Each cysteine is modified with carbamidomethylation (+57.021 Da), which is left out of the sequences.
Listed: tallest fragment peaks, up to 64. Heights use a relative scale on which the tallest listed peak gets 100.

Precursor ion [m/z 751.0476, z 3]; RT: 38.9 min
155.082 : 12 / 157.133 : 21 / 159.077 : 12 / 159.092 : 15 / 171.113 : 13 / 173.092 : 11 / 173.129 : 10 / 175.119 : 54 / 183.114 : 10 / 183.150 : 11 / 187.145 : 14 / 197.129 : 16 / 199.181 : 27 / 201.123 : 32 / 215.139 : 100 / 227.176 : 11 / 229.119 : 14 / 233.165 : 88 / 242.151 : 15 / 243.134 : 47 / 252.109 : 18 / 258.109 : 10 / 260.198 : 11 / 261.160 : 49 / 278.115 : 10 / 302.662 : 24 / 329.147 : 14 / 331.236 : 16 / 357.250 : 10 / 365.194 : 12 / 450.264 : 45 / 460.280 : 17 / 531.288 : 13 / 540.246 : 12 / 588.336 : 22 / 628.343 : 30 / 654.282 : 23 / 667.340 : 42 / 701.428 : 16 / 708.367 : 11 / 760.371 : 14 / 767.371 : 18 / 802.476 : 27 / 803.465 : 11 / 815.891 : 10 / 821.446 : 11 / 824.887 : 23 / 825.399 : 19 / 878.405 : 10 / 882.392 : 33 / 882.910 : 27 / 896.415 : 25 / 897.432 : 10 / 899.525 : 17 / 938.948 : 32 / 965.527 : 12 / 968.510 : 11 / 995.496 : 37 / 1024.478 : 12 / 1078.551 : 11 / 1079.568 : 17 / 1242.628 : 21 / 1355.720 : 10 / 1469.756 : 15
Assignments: 260.198 (y2+ +LK), 331.236 (y3+ +A), 460.280 (y4+ +E), 588.336 (y5+ +Q), 701.428 (y6+ +I), 802.476 (y7+ +T), 965.527 (y8+ +Y), 1079.568 (y9+ +N), 1242.628 (y10+ +Y), 1355.720 (y11+ +I), 1469.756 (y12+ +N), 243.134 (b2+ +IE), 896.415 (b8+), 531.288 (y9-H2O++), 878.405 (b8-H2O+), 215.139 (a2+), 329.147 (int(QEA)), 365.194 (int(IHN))
Proposed peptide: IESSDIHNIYNYTIQEALK, 0.99
Modified residues: none
Calculated mass: 2250.1168 Da
Precursor mass error: +1.8 ppm
Cleavages seen: 12 of 18
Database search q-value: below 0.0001
From protein: Oxalate:formate antiporter (A0A068Y3N5)
Organism: Echinococcus multilocularis
Measured neutral mass: 2250.121 Da

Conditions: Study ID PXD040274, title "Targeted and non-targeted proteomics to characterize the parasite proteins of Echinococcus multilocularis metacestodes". Taxon: Echinococcus multilocularis. The study characterises the proteome of in vitro grown Echinococcus multilocularis metacestodes, comparing vesicle tissue, vesicle fluid and conditioned culture medium, plus vesicle fluid from infected mice, and uses targeted proteomics to follow uptake of HA-tagged antigen B subunits. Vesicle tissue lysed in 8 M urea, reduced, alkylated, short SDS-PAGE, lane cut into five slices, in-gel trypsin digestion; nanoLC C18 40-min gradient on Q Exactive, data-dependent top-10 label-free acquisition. Sample conditions: material: metacestode vesicle tissue; method: nanoLC C18, Q Exactive, data-dependent label-free. Proteins were digested with trypsin. The experiment used HCD for fragmentation.